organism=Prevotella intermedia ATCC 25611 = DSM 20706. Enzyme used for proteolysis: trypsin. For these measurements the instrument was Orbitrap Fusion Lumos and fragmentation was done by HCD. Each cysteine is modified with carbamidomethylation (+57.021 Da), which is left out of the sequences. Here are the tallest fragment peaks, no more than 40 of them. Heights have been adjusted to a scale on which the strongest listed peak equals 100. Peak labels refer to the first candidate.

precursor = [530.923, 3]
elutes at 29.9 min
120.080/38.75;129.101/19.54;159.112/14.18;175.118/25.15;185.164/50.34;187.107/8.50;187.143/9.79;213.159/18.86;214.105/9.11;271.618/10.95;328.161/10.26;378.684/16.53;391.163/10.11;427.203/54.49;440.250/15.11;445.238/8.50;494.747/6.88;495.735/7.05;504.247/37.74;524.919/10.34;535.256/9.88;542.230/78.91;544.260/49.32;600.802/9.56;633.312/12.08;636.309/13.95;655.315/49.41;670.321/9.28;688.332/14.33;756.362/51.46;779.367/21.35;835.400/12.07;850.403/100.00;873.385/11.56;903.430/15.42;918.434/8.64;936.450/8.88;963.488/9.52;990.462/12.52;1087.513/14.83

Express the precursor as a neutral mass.
1589.747 Da, where the mass equals 3 times (m/z − 1.00728).

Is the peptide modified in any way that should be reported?
Reportable modification: yes; oxidation on M1.

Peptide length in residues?
13 residues in total.

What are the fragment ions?
- 120.08: imm(F)
- 175.12: y1
- 214.11: y3(2+)
- 271.62: y4(2+)
- 328.16: y5(2+)
- 378.68: y6(2+)
- 391.16: b3
- 427.20: y3
- 440.25: b4-64
- 495.74: y8(2+)
- 504.25: b4
- 524.92: precursor-18(3+)
- 535.26: y9-18(2+)
- 542.23: y4
- 544.26: y9(2+)
- 600.80: y10(2+)
- 655.32: y5
- 670.32: b6-18
- 688.33: b6
- 756.36: y6
- 835.40: b7
- 903.43: y7
- 918.43: b8-18
- 936.45: b8
- 990.46: y8
- 1087.51: y9

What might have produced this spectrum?
M(ox)DKIPSFTIDHDR (0.99)

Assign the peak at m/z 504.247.
It is b4 at m/z 504.247: the first 4 residues (MDKI), charge 1+.

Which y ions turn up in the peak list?
y1, y3, y4, y5, y6, y7, y8, y9 and y10.

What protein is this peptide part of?
S-ribosylhomocysteine lyase (luxS, A0A2G9IFZ2), residues 1 to 13 (shared; other genes: 4).